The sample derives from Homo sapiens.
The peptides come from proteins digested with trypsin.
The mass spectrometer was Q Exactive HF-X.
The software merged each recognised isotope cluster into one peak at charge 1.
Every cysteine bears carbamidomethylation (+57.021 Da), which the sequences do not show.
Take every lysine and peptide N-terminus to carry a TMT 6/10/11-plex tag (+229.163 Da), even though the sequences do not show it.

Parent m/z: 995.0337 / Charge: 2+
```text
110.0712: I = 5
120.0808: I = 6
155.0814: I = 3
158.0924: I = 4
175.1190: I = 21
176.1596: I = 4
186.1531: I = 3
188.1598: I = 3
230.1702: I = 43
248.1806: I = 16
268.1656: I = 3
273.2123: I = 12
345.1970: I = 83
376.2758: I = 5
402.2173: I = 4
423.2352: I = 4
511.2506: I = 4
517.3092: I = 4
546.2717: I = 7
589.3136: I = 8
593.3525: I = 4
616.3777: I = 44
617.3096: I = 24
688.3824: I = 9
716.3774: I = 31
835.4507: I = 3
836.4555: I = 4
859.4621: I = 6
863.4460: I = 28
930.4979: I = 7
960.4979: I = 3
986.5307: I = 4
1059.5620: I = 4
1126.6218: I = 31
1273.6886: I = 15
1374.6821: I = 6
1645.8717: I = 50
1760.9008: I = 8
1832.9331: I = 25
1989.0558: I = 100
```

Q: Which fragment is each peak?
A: [(1989.0558, "p"), (345.1970, "b1"), (616.3777, "y5"), (230.1702, "tag ion"), (716.3774, "b6"), (1126.6218, "y11"), (863.4460, "b7"), (617.3096, "b5"), (175.1190, "y1"), (1273.6886, "y12"), (688.3824, "a6"), (589.3136, "a5"), (546.2717, "b4"), (930.4979, "y9"), (859.4621, "y8"), (120.0808, "immonium F"), (511.2506, "internal PVAGAD"), (1059.5620, "b9"), (158.0924, "y1-NH3"), (402.2173, "b2"), (517.3092, "y4"), (268.1656, "internal PVA"), (960.4979, "b8"), (835.4507, "a7")]

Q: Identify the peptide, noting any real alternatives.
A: N[Deamidated]GSGAVFPVAGADVQTLR (secure)

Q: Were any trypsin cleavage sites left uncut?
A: No, none.

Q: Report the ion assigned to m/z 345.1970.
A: m/z 345.1970 corresponds to b1, i.e. the first residue (N), charge 1+.